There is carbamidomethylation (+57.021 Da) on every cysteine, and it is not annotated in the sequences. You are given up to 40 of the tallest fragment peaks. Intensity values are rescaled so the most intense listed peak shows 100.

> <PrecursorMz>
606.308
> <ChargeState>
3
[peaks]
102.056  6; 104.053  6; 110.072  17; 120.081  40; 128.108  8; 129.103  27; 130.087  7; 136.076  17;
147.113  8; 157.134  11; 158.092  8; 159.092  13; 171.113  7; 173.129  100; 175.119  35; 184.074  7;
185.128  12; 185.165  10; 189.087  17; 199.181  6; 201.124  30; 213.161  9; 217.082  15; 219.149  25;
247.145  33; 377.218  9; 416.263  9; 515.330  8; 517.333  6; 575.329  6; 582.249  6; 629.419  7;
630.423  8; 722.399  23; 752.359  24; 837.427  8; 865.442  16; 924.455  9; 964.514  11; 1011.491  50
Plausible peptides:
* SELAAMTGWESVVTAHK | 0.60
* something unlisted | 0.40
Observed mass: 1815.902 Da
Marked peaks:
Imm-E 102.056
Imm-M 104.053
Imm-H 110.072
y1-H2O 129.103
y1-NH3 130.087
y1 147.113
Imm-W 159.092
a2 189.087
b2 217.082
y16^2 865.442

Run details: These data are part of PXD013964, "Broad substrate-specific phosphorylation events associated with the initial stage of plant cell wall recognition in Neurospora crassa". organism=Neurospora crassa. Sample conditions: strain: FGSC 2489; genotype: wild type; medium: Vogel's salts, pre-grown on 2% sucrose; treatment: D-galacturonic acid + L-rhamnose; dose: 1 mM each; time: 2 minute. Peptides were produced with trypsin as the protease. For these measurements the instrument was Q Exactive.